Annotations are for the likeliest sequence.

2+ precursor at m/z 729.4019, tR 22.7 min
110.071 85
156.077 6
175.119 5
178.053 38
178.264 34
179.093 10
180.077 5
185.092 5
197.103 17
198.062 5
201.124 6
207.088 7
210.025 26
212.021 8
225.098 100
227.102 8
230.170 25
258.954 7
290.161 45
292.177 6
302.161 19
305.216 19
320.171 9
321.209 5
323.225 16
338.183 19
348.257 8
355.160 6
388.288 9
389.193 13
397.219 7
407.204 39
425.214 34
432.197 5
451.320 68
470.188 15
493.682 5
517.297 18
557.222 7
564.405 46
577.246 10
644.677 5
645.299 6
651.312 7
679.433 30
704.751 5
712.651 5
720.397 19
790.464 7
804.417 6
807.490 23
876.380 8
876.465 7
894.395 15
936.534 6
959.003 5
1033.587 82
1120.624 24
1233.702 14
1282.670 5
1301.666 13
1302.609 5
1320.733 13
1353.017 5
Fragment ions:
451.320,y1
564.405,y2
679.433,y3
807.490,y4
936.534,y5
1033.587,y6
517.297,y6++
1120.624,y7
1233.702,y8
1320.733,y9
225.098,b2
338.183,b3
425.214,b4
651.312,b6
894.395,b8
790.464,y4-NH3
207.088,b2-H2O
320.171,b3-H2O
407.204,b4-H2O
876.380,b8-H2O
197.103,a2
397.219,a4
720.397,p-H2O++
185.092,internal-SP
201.124,internal-SL
227.102,internal-PE
355.160,internal-PEQ
470.188,internal-PEQD
110.071,imm H
305.216,intact tag
Proposed peptide: HSLSPEQDIK[TMTpro] (near certain)
Modified residues: a TMTpro tag on K10; Calculated mass: 1456.7846 Da; Mass error: +3.2 ppm; Matched intensity: 67%; Bond coverage: 9 of 9; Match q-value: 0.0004

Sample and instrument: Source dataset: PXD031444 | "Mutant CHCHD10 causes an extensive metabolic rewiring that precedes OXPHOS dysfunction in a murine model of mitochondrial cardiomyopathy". Sample organism: Mus musculus. The sample: material: heart. Protein cleavage by trypsin. Mass spectrometer: Orbitrap Fusion Lumos. Fragmentation method: HCD.